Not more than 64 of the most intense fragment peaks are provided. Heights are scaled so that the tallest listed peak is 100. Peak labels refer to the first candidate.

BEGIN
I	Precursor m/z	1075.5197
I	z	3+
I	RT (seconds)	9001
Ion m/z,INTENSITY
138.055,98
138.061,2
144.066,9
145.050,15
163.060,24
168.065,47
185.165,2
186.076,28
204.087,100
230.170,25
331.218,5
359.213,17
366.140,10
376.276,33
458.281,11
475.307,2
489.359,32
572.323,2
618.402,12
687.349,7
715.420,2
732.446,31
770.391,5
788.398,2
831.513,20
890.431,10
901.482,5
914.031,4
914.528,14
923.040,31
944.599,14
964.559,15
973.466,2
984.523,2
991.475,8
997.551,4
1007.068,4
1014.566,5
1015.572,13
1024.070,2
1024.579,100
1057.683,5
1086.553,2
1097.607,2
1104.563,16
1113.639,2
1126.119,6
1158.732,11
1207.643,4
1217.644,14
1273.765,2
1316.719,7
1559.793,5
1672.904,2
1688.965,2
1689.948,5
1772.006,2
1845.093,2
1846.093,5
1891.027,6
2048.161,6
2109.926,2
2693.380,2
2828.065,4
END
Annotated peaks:
HexNAc fragment oxonium	138.055
HexNAc fragment oxonium	144.066
HexNAc-2H2O oxonium	168.065
HexNAc-H2O oxonium	186.076
HexNAc oxonium	204.087
tag ion	230.170
a(1)	331.218
b(1)	359.213
HexHexNAc oxonium	366.140
y(1)	376.276
b(2)	458.281
y(2)	489.359
b(3)	572.323
y(3)	618.402
b(4)	687.349
y(4)-17	715.420
y(4)	732.446
b(5)-18	770.391
b(5)	788.398
y(5)	831.513
b(6)	901.482
Y0(2+)	923.040
y(6)	944.599
b(7)	1014.566
Y1(2+)	1024.579
y(7)	1057.683
b(8)	1113.639
Y2(2+)	1126.119
y(8)	1158.732
y(9)	1273.765
Y1	2048.161
Best candidate: [TMT6plex]-EVNDTLLVNELK[TMT6plex], glycosylated (about 1378 Da of glycan, composition uncertain), taking the precursor as the M+1 isotope peak
Posterior probability: 90%

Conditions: Derived from Homo sapiens. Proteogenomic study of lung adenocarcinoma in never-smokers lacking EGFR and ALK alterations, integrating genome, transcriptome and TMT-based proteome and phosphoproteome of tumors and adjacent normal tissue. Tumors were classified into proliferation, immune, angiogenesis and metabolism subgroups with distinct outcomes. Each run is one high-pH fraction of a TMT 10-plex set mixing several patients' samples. The sample: material: lung tissue; clinical group: never-smoker lung adenocarcinoma without EGFR or ALK alteration; extract: tryptic peptides, high-pH reversed-phase fraction, global proteome; fraction: 4. Digestion of the proteins employed trypsin. MS/MS on Q Exactive, fragmentation by HCD.